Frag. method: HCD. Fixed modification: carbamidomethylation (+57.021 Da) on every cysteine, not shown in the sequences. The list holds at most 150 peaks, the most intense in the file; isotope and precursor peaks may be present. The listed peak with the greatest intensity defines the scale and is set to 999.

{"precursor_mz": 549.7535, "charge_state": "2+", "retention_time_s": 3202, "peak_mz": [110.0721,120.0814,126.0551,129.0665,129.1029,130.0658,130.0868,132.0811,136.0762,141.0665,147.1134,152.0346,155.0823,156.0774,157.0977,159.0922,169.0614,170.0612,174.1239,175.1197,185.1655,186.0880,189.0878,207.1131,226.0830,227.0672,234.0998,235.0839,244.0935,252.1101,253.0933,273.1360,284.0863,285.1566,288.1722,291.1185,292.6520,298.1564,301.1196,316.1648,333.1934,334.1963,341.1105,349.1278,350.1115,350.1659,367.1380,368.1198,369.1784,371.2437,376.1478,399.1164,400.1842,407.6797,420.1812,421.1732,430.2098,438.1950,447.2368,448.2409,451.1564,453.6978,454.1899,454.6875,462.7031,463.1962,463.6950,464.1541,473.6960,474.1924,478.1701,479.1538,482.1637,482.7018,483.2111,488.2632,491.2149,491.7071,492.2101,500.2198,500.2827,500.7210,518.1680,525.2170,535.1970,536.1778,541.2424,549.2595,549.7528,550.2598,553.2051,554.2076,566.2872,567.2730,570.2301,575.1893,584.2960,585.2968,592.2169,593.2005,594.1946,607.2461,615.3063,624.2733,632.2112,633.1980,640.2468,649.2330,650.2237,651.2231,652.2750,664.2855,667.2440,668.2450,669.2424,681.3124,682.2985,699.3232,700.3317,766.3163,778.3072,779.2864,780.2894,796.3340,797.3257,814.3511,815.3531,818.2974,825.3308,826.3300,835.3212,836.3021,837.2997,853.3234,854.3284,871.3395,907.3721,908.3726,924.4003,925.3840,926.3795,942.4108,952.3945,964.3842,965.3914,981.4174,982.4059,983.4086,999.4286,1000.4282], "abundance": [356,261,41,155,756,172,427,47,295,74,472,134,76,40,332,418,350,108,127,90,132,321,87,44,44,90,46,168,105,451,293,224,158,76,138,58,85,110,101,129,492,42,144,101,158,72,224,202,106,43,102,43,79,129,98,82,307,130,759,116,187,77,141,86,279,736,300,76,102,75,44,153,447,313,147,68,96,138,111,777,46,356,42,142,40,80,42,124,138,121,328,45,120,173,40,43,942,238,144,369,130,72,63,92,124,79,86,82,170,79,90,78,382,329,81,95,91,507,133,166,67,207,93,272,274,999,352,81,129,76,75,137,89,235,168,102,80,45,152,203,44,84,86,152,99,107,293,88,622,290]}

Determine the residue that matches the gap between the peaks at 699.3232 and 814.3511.
The spacing of 115.0279 matches aspartate (D), whose residue mass is 115.0269.

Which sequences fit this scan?
VGQDDHNWK (99%)

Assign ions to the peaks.
* 147.11 = y1
* 333.19 = y2
* 447.24 = y3
* 584.30 = y4
* 292.65 = y4++
* 699.32 = y5
* 350.17 = y5++
* 814.35 = y6
* 407.68 = y6++
* 942.41 = y7
* 999.43 = y8
* 500.22 = y8++
* 157.10 = b2
* 285.16 = b3
* 400.18 = b4
* 652.28 = b6
* 766.32 = b7
* 952.39 = b8
* 130.09 = y1-NH3
* 316.16 = y2-NH3
* 430.21 = y3-NH3
* 566.29 = y4-H2O
* 567.27 = y4-NH3
* 681.31 = y5-H2O
* 682.30 = y5-NH3
* 796.33 = y6-H2O
* 797.33 = y6-NH3
* 924.40 = y7-H2O
* 925.38 = y7-NH3
* 462.70 = y7-H2O++
* 463.20 = y7-NH3++
* 981.42 = y8-H2O
* 982.41 = y8-NH3
* 491.21 = y8-H2O++
* 491.71 = y8-NH3++
* 129.10 = a2
* 624.27 = a6
* 541.24 = precursor-NH3++
* 549.75 = precursor++
* 186.09 = internal GQ
* 244.09 = internal QD
* 252.11 = internal HN
* 253.09 = internal DH
* 367.14 = internal DHN
* 368.12 = internal DDH
* 482.16 = internal DDHN
* 110.07 = immonium H
* 159.09 = immonium W
* 334.20 = y2 isotope
* 448.24 = y3 isotope
* 463.70 = y7-NH3++ isotope
* 492.21 = y8-NH3++ isotope
* 500.72 = y8++ isotope
* 550.26 = precursor++ isotope
* 585.30 = y4 isotope
* 700.33 = y5 isotope
* 815.35 = y6 isotope
* 926.38 = y7-NH3 isotope
* 983.41 = y8-NH3 isotope
* 1000.43 = y8 isotope

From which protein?
Acyl-coenzyme A thioesterase 1 (ACOT1, Q86TX2), residues 322 to 330 (other genes whose proteins hold it: 1).